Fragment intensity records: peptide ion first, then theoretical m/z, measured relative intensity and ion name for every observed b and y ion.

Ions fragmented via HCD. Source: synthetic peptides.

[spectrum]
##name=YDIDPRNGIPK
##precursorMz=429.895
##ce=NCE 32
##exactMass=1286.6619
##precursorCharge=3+
        mz norm. int. annotation
   147.113       22.3         y1
   244.166       95.7         y2
   279.098       37.0         b2
   342.711        0.5       y6++
   357.250        0.6         y3
   391.238      100.0       y7++
   392.182        2.9         b3
   414.271        0.4         y4
   448.751        0.5       y8++
   466.217        0.3       b8++
   505.293        2.3       y9++
   507.209        3.8         b4
   528.314        0.7         y5
   562.807        5.4      y10++
   684.415        0.5         y6
   781.468        6.7         y7
   896.495        0.6         y8
   931.427        0.8         b8

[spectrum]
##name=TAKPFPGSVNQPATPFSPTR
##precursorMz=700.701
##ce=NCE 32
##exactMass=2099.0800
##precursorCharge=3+
        mz norm. int. annotation
   173.092        7.1         b2
   175.119        4.0         y1
   301.187        5.0         b3
   350.195        1.0       b7++
   352.690       16.4       y6++
   373.219       13.3         y3
   393.711        3.5       b8++
   398.240        2.2         b4
   403.214        6.5       y7++
   460.251       12.1         y4
   487.259        9.6       y9++
   500.267        4.5      b10++
   545.308       15.4         b5
   564.296        7.9      b11++
   607.320       10.4         y5
   612.822        1.1      b12++
   642.361        2.8         b6
   704.373       97.3         y6
   778.397        2.6      y15++
   786.414       13.9         b8
   805.420       30.6         y7
   876.457       15.7         y8
   885.483       14.3         b9
   964.505        1.2      y18++
   973.510      100.0         y9
   999.526        9.8        b10
  1101.569        4.8        y10
  1127.584       13.3        b11
  1215.612        4.8        y11
  1295.674        1.0        b13
  1396.722        1.2        b14

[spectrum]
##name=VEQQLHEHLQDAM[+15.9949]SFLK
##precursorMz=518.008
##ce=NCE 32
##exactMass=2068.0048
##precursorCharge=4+
        mz norm. int. annotation
   147.113      100.0         y1
   229.118       58.4         b2
   260.197       49.9         y2
   357.177        6.1         b3
   407.265       23.7         y3
   453.221       25.0     b11+++
   491.238        6.5     y12+++
   494.297       36.3         y4
   501.244       30.9       b8++
   534.773       11.7       y9++
   603.303       43.6      y10++
   621.815        6.3      b10++
   641.333       37.0         y5
   657.319       45.8     y16+++
   667.824       11.7      y11++
   679.328       50.1      b11++
   712.370       29.5         y6
   714.847       24.6      b12++
   736.354       62.1      y12++
   792.896       38.5      y13++
   827.397       70.3         y7
   856.925       22.9      y14++
   864.421        8.8         b7
   955.455       39.0         y8
  1001.480        9.8         b8
  1068.539       10.2         y9
  1205.598       10.1        y10

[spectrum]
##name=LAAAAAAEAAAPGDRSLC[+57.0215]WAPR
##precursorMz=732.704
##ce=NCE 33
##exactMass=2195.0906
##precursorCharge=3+
        mz norm. int. annotation
   175.119        3.7         y1
   185.128       48.2         b2
   256.166       44.3         b3
   272.172        5.9         y2
   327.203       23.2         b4
   343.209        3.0         y3
   345.163        0.6       y5++
   398.240       15.2         b5
   469.277        9.9         b6
   523.272       30.2       y8++
   529.288        2.1         y4
   540.314        2.0         b7
   609.296        0.9      y10++
   657.822       30.6      y11++
   669.357        3.0         b8
   689.319        2.6         y5
   693.341       20.9      y12++
   728.859       34.9      y13++
   740.394        1.6         b9
   764.378       62.3      y14++
   802.403        1.8         y6
   811.431        1.1        b10
   828.899       58.5      y15++
   864.418       97.3      y16++
   889.435        4.8         y7
   899.936      100.0      y17++
   927.452        1.5      b19++
   935.455       84.4      y18++
   970.973       39.4      y19++
  1006.492       47.5      y20++
  1042.010       13.4      y21++
  1045.536        3.2         y8
  1314.637        1.6        y11

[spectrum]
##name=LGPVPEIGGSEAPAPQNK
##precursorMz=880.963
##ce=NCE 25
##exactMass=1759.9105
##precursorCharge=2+
        mz norm. int. annotation
   147.113        5.2         y1
   261.156        5.9         y2
   268.166       21.8         b3
   367.234       43.1         b4
   486.267       28.7         y4
   593.329        9.5         b6
   654.357       23.4         y6
   697.849       75.7      y14++
   706.413       13.4         b7
   725.394       10.4         y7
   763.435        4.6         b8
   795.910       24.6      y16++
   824.420        7.8      y17++
   998.490        5.6        y10
  1055.512       29.9        y11
  1107.568        7.2        b12
  1168.596        7.4        y12
  1275.658        9.3        b14
  1394.691      100.0        y14